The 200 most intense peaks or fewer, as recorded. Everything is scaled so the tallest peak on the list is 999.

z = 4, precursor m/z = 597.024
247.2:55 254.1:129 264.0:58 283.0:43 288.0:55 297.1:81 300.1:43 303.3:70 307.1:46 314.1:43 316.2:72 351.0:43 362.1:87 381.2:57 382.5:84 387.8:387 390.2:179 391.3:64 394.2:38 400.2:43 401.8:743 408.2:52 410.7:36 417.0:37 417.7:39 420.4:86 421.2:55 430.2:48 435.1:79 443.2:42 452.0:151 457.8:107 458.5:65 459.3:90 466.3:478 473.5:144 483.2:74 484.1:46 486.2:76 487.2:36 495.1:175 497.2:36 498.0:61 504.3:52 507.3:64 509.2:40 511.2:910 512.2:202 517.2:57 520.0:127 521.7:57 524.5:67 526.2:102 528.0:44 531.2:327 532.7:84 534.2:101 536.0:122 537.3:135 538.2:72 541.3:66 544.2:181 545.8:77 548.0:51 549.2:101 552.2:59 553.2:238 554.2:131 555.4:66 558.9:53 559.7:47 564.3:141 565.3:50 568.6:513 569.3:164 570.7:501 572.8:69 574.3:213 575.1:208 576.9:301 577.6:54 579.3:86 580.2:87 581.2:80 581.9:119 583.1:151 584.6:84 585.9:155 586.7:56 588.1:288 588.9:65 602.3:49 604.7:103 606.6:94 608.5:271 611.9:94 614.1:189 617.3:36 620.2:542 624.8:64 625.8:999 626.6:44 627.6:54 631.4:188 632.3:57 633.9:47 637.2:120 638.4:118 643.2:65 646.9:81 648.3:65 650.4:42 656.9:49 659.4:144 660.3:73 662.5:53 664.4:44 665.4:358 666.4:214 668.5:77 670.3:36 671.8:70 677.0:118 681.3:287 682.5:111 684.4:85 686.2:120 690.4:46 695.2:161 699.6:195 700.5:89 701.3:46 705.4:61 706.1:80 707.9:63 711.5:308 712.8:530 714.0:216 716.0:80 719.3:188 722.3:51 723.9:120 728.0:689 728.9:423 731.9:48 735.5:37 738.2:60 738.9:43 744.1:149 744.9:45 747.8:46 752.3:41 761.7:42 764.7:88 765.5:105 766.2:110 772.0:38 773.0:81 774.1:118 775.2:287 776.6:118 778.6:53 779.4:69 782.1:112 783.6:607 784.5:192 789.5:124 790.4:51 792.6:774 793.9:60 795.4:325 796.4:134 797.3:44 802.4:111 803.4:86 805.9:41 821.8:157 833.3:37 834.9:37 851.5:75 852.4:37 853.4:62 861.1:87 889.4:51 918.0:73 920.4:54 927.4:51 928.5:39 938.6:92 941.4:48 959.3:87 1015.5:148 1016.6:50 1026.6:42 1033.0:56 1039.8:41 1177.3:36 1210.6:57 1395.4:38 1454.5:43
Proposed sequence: RPGAEPGHEGSTGH(+57.02)YNQYSQR (0.60)
Precursor neutral mass: 2384.067 Da
Peaks accounted for: 254.1 -> b(2); 303.3 -> y(2); 390.2 -> y(3); 391.3 -> y(3) M+1; 401.8 -> b(8)++; 466.3 -> b(9)++; 495.1 -> b(10)++; 511.2 -> b(5); 512.2 -> b(5) M+1; 531.2 -> b(15)+++; 553.2 -> y(4); 576.9 -> y(8)++; 608.5 -> b(6) or b(13)-H2O++; 625.8 -> y(16)+++; 665.4 -> b(7); 681.3 -> y(5); 682.5 -> y(5) M+1; 699.6 -> y(11)++; 711.5 -> y(19)+++; 728.0 -> y(12)++; 792.6 -> y(13)++; 795.4 -> y(6); 796.4 -> y(6) M+1; 802.4 -> b(8); 861.1 -> y(14)++

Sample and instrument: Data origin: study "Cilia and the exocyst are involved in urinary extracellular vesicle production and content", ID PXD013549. The sample under study is from Canis lupus familiaris. Experimental condition: strain: MDCK; material: extracellular vesicles from conditioned medium; medium: MEM with 5% exosome-depleted FBS; extract: ultracentrifugation pellet, tryptic digest. Digestion of the proteins employed trypsin. The instrument in this experiment was LTQ Orbitrap Elite. The fragment scans are low resolution (about ±0.5 m/z).